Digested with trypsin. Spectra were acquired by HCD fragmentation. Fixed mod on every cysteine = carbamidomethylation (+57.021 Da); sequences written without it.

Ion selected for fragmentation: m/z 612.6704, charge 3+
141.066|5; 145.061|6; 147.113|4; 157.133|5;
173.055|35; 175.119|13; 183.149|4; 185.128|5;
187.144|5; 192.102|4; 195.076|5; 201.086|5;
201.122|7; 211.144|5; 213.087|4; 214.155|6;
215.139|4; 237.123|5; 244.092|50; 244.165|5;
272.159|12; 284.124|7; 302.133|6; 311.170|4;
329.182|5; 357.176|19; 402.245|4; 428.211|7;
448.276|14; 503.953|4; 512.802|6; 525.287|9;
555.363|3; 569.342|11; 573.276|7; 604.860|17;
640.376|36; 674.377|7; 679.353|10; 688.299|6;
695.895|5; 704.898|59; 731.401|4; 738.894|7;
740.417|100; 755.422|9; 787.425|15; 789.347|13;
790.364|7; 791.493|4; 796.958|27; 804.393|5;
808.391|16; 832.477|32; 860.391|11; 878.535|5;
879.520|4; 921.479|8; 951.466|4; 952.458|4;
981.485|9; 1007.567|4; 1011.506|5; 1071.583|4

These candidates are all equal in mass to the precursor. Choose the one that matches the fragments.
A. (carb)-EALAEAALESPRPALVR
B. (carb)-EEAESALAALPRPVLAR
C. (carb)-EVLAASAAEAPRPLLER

Option A: (carb)-EALAEAALESPRPALVR.

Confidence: 99%
Identified fragments: y14++ = 740.417 | y13++ = 704.898 | b2 = 244.092 | y12++ = 640.376 | b1 = 173.055 | y16++ = 832.477 | y15++ = 796.958 | b3 = 357.176 | y11++ = 604.860 | y8++ = 448.276 | y1 = 175.119 | y10++ = 569.342 | b4 = 428.211 | a1 = 145.061 | y9++ = 512.802 | int. AL-CO = 157.133 | int. AL = 185.128 | a3 = 329.182 | int. AE = 201.086 | y13-H2O++ = 695.895 | y7-NH3 = 791.493 | y9-NH3 = 1007.567 | y5 = 555.363